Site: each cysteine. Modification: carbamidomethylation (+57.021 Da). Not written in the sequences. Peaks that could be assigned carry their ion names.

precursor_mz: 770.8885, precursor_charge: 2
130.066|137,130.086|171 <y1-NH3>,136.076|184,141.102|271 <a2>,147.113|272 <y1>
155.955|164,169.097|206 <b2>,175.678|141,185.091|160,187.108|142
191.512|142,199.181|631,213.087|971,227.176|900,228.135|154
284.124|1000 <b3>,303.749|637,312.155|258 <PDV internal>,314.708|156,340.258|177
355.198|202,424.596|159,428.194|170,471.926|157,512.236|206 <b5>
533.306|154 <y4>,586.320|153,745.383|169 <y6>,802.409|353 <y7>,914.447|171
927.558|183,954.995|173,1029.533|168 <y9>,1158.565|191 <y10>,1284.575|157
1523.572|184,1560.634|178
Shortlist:
* APDVEVQGPDWSLK: 99%
Share of listed intensity explained: 34%; Backbone bonds with an ion: 8 of 13; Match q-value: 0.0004; From protein: AHNAK nucleoprotein (AHNAK, A0A3Q2HJF2); Protein positions: 1112-1125; Species: Equus caballus; Precursor neutral mass: 1539.762 Da; Order not shown by the fragments: A1-P2, V6-Q7, P9-D10, W11-L13

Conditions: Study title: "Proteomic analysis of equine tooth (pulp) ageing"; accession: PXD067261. In terms of species, the sample is from Equus caballus. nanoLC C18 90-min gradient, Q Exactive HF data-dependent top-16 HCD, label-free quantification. Recorded for this sample: material: dental pulp of cheek tooth; extract: guanidine hydrochloride extract. Proteolysis: trypsin. Run on Q Exactive HF.